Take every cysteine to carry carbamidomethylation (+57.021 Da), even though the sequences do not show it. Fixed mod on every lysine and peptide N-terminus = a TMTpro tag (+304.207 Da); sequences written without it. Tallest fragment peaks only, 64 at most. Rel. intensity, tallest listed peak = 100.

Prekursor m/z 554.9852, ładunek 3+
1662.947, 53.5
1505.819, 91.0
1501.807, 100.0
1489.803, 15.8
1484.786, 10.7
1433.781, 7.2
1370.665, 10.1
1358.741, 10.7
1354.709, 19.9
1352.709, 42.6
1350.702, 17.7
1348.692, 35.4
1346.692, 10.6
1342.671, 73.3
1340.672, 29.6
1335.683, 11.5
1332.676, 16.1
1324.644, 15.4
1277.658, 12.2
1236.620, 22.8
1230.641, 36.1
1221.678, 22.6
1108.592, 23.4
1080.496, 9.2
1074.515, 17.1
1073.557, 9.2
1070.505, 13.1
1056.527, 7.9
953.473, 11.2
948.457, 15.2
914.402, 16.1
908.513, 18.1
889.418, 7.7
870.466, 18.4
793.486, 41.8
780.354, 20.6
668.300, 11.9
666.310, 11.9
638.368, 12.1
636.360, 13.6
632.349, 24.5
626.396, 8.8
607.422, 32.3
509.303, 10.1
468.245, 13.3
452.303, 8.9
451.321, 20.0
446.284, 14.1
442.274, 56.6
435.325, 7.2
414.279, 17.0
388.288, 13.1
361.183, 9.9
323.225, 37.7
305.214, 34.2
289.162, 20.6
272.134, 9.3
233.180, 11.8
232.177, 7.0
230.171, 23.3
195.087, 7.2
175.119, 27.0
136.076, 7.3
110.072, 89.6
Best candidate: HIAEDADRK
Match probability: 99%
Elemental formula: C59[13C]14H121N17[15N]4O22; Theoretical neutral mass: 1661.9346 Da; Precursor mass error: -0.5 ppm; Source protein: Tropomyosin alpha-1 chain (TPM1, P09493); Position in protein: 153-161; Measured neutral mass: 1661.934 Da
Identified fragments:
1662.947, 53.5 "prec"
1505.819, 91.0 "?"
1501.807, 100.0 "?"
1489.803, 15.8 "?"
1484.786, 10.7 "?"
1433.781, 7.2 "?"
1370.665, 10.1 "?"
1358.741, 10.7 "?"
1354.709, 19.9 "?"
1352.709, 42.6 "?"
1350.702, 17.7 "?"
1348.692, 35.4 "?"
1346.692, 10.6 "?"
1342.671, 73.3 "?"
1340.672, 29.6 "?"
1335.683, 11.5 "?"
1332.676, 16.1 "?"
1324.644, 15.4 "?"
1277.658, 12.2 "?"
1236.620, 22.8 "?"
1230.641, 36.1 "?"
1221.678, 22.6 "y8"
1108.592, 23.4 "y7"
1080.496, 9.2 "?"
1074.515, 17.1 "?"
1073.557, 9.2 "?"
1070.505, 13.1 "?"
1056.527, 7.9 "b7"
953.473, 11.2 "?"
948.457, 15.2 "?"
914.402, 16.1 "?"
908.513, 18.1 "y5"
889.418, 7.7 "?"
870.466, 18.4 "b5"
793.486, 41.8 "y4"
780.354, 20.6 "?"
668.300, 11.9 "?"
666.310, 11.9 "?"
638.368, 12.1 "?"
636.360, 13.6 "?"
632.349, 24.5 "?"
626.396, 8.8 "b3"
607.422, 32.3 "y2"
509.303, 10.1 "?"
468.245, 13.3 "?"
452.303, 8.9 "?"
451.321, 20.0 "y1"
446.284, 14.1 "?"
442.274, 56.6 "b1"
435.325, 7.2 "?"
414.279, 17.0 "a1"
388.288, 13.1 "?"
361.183, 9.9 "?"
323.225, 37.7 "?"
305.214, 34.2 "whole tag"
289.162, 20.6 "?"
272.134, 9.3 "?"
233.180, 11.8 "?"
232.177, 7.0 "?"
230.171, 23.3 "?"
195.087, 7.2 "?"
175.119, 27.0 "?"
136.076, 7.3 "?"
110.072, 89.6 "imm. H"

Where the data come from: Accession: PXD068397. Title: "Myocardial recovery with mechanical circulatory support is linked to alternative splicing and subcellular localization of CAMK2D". The sample material stems from Homo sapiens. Protease for the digest: trypsin. The instrument was Q Exactive HF-X. Where isotope peaks gave a fragment's charge, it was converted to its singly charged m/z.